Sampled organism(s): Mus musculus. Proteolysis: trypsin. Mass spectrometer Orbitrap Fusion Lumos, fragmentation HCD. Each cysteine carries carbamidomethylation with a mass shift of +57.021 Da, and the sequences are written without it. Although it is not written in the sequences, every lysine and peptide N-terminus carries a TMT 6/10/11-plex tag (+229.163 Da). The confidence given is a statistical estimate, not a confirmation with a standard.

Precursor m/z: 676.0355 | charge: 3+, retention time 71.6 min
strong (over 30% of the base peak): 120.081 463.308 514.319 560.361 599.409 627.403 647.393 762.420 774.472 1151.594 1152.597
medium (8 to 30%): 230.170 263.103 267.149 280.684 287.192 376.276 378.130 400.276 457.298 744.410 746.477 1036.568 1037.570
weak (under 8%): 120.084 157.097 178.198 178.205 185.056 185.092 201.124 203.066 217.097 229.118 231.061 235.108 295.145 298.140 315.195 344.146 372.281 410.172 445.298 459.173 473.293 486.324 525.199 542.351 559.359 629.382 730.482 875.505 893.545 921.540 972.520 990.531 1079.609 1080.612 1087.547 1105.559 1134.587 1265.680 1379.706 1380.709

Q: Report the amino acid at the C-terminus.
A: Lysine (K)

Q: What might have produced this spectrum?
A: GIGGIFFDDLDSPSK (near certain, 99%)

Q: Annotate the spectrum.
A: 376.276 = y1+ +K | 463.308 = y2+ +S | 560.361 = y3+ +P | 280.684 = y3++ | 647.393 = y4+ +S | 762.420 = y5+ +D | 875.505 = y6+ +L | 990.531 = y7+ +D | 1105.559 = y8+ +D | 287.192 = b1+ +G | 400.276 = b2+ +I | 457.298 = b3+ +G | 514.319 = b4+ +G | 627.403 = b5+ +I | 774.472 = b6+ +F | 921.540 = b7+ +F | 1036.568 = b8+ +D | 1151.594 = b9+ +D | 1379.706 = b11+ +LD | 445.298 = y2-H2O+ | 542.351 = y3-H2O+ | 629.382 = y4-H2O+ | 315.195 = y4-H2O++ | 744.410 = y5-H2O+ | 972.520 = y7-H2O+ | 1087.547 = y8-H2O+ | 372.281 = a2+ | 486.324 = a4+ | 599.409 = a5+ | 746.477 = a6+ | 893.545 = a7+ | 157.097 = internal SP-CO | 185.056 = internal DS-H2O | 185.092 = internal SP | 201.124 = internal DL-CO | 203.066 = internal DS | 229.118 = internal DL | 231.061 = internal DD | 235.108 = internal FD-CO | 263.103 = internal FD | 267.149 = internal FF-CO | 295.145 = internal FF | 344.146 = internal DDL | 378.130 = internal FDD | 410.172 = internal FFD | 459.173 = internal DDLD | 525.199 = internal FFDD | 120.081 = imm. F | 230.170 = cleaved tag | 1037.570 = b8+ isotope

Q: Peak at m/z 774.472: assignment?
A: You are looking at b6+ at m/z 774.472, which corresponds to the first 6 residues (GIGGIF), charge 1+.